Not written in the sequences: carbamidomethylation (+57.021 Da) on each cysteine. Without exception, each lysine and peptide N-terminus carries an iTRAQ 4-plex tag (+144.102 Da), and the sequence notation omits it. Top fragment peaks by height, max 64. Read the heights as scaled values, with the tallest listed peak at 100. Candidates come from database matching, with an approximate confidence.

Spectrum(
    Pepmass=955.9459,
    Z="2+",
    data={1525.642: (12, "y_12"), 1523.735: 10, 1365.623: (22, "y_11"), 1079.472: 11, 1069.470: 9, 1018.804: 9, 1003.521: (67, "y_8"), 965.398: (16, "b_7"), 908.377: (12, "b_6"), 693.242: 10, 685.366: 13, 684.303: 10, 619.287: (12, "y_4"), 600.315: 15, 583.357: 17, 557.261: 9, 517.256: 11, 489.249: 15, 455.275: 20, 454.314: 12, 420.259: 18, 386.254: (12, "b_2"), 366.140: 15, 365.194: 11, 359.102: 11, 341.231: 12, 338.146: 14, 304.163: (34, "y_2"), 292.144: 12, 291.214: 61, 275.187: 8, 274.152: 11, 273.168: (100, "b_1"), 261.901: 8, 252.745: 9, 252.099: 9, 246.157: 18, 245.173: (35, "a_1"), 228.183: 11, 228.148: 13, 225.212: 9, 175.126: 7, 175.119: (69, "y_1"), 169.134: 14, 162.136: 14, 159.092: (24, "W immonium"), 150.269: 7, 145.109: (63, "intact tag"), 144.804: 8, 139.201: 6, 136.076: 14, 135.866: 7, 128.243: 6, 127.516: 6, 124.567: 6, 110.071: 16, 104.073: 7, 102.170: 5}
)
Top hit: QICSCDGLTIWEER
Certainty: 0.99
Mods: only the fixed ones; Chemical formula: C77[13C]3H127N22[15N]O27S2; Calculated mass: 1909.8784 Da; Error: -0.6 ppm; Intensity explained: 47%; Bond coverage: 8 of 13; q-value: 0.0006; Neutral mass: 1909.877 Da

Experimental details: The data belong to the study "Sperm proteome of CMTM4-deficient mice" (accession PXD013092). The biological source of the sample is Mus musculus. Experimental condition: material: sperm; itraq mix: Cmtm4 knockout and wild type. Proteins were proteolysed with trypsin. The mass spectrometer was Q Exactive.